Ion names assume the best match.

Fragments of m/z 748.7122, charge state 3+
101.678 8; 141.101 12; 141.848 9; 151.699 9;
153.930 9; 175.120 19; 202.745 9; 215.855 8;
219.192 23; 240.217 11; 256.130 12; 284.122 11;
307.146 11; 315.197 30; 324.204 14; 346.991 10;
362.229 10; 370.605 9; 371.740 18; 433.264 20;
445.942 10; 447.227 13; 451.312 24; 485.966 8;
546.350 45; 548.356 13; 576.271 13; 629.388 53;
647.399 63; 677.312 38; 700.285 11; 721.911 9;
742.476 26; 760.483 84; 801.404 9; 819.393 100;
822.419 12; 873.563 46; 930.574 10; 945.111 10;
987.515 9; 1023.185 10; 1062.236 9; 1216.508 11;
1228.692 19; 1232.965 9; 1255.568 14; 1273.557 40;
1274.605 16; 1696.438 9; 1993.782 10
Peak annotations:
y1 +R: 175.12
y4 +QSG: 447.23
y5 +E: 576.27
y6 +T: 677.31
y8 +AA: 819.39
b1 +(itraq8)-G: 362.23
b2 +A: 433.26
b3 +I: 546.35
b4 +T: 647.40
b5 +I: 760.48
b6 +I: 873.56
b7 +G: 930.57
y14-98: 1273.56
b4-18: 629.39
b5-18: 742.48
b11-98: 1228.69
Best candidate: (itraq8)-GAITIIGGGDS(ph)VAATEQSGR, very strong, 99%
PTMs: an iTRAQ 8-plex tag on the N-terminus and phosphorylation on S11 | Elemental formula: C83[13C]7H155N27[15N]O36P | Share of listed intensity explained: 59% | Protein: Phosphoglycerate kinase (PGK1, Q9M7P7) | Location: 390-409

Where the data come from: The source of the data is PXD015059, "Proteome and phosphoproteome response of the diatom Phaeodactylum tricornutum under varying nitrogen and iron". This one is from Phaeodactylum tricornutum. The sample: material: cells. Peptides were produced with trypsin as the protease. Acquisition was done on LTQ Orbitrap Velos.